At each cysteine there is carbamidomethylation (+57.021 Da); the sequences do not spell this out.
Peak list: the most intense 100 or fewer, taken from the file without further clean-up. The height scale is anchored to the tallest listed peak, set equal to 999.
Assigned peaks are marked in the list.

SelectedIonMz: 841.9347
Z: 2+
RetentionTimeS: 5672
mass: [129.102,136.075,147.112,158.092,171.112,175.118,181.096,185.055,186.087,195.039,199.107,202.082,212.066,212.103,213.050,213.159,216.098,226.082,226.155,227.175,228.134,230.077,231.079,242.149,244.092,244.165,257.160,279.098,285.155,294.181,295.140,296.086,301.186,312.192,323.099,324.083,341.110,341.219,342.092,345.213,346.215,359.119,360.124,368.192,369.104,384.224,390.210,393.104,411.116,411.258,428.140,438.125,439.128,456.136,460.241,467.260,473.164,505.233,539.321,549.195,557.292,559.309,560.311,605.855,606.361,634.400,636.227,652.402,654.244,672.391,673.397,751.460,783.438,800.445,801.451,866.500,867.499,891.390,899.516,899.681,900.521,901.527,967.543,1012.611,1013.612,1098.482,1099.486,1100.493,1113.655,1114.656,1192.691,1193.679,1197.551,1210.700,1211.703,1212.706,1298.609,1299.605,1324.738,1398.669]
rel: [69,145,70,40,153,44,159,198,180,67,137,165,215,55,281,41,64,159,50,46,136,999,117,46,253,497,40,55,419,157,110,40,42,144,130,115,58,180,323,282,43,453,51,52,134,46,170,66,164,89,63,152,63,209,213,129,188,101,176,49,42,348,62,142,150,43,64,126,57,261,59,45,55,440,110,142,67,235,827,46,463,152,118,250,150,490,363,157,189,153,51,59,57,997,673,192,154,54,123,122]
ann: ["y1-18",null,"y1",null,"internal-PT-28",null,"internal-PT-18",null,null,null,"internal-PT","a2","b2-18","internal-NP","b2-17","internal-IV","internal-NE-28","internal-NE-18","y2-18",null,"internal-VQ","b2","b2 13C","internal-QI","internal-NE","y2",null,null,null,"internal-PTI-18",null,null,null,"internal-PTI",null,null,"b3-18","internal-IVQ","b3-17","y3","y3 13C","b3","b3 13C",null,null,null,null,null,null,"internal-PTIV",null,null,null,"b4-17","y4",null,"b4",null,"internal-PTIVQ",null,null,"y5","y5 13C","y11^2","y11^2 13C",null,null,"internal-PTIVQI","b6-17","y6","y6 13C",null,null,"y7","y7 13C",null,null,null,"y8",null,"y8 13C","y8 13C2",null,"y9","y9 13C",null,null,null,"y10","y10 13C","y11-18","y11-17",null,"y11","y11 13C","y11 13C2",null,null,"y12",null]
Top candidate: DNENPTIVQIVDTPK - very high
Elemental formula: C72H119N19O27
Neutral mass: 1681.855 Da
Residues the ladder does not order: D1-N2

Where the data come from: Organism of origin: Glycine max. Experimental condition: material: leaf; setting: growth chamber, vermiculite; time: 28 days after planting. Proteins were subjected to digestion with trypsin. Mass spectrometer: Q Exactive HF.